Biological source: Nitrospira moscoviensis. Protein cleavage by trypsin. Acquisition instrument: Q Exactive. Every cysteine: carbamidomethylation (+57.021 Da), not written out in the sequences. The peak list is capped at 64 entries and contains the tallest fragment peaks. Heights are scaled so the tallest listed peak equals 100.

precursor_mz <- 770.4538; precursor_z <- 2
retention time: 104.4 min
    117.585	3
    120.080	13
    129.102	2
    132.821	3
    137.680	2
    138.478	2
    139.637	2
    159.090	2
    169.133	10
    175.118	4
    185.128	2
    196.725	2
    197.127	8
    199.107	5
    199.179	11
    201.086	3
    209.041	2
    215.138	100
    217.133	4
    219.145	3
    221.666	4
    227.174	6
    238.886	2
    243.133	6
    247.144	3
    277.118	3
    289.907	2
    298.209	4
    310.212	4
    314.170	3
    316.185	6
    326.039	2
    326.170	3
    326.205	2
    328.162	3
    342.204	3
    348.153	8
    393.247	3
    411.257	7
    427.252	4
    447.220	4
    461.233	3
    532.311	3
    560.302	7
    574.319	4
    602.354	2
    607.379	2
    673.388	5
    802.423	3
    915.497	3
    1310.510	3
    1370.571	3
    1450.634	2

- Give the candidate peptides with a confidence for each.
  IIAEFVLEPVLTPV
Reliability: confident, 99%

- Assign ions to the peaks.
  y_2 (215.138), imm F (120.080), a_2 (199.179), y_2-H2O (197.127), AEF internal (348.153), y_4-H2O (411.257), y_3 (316.185), b_2 (227.174), LE internal (243.133), TP internal (199.107), b_6 (673.388), PVL internal (310.212), b_4 (427.252), b_5 (574.319), AEFV internal (447.220), b_3 (298.209), EPV internal (326.170), EF internal (277.118), IAEF internal (461.233), IAE internal (314.170), AE internal (201.086), FV internal (247.144), y_6-H2O (607.379), IA internal (185.128)

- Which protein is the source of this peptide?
  histidine kinase (NITMOv2_0515, A0A0K2G7L0), residues 262 to 275.

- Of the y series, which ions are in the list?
  y2 and y3.